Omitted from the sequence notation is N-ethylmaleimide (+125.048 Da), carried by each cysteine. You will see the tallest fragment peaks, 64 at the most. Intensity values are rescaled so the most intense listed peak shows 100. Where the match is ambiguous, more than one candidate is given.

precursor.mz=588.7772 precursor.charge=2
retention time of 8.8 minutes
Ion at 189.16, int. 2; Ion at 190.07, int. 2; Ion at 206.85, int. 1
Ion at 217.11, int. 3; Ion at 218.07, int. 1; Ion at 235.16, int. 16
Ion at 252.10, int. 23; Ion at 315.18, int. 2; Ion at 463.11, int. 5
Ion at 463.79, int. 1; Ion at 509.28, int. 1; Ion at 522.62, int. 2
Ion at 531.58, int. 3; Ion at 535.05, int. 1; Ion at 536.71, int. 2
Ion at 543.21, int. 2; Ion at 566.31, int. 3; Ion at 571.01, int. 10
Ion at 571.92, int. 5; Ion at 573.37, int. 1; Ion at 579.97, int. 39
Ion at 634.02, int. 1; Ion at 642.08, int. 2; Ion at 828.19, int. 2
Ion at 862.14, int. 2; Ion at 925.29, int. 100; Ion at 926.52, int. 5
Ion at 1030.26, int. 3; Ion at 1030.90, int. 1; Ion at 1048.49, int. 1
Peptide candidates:
1. NHPGEVCPAK (confident)
Mods: only the fixed ones | Monoisotopic mass: 1175.5393 Da | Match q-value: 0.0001 | Precursor neutral mass: 1175.540 Da | Order taken from the database: G4-E5, P8-A9
Interpreted peaks: 235.16 [b2-NH3], 252.10 [b2], 463.11 [y8^2], 522.62 [y9-H2O^2], 531.58 [y9^2], 535.05 [b5], 543.21 [y4], 579.97 [precursor-H2O^2], 642.08 [y5], 828.19 [y7], 862.14 [b7], 925.29 [y8], 1030.26 [b9]

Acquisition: enzyme=trypsin. The instrument in this experiment was Orbitrap Fusion Lumos; ions were fragmented by CID. Fragment tolerance: 0.5 m/z.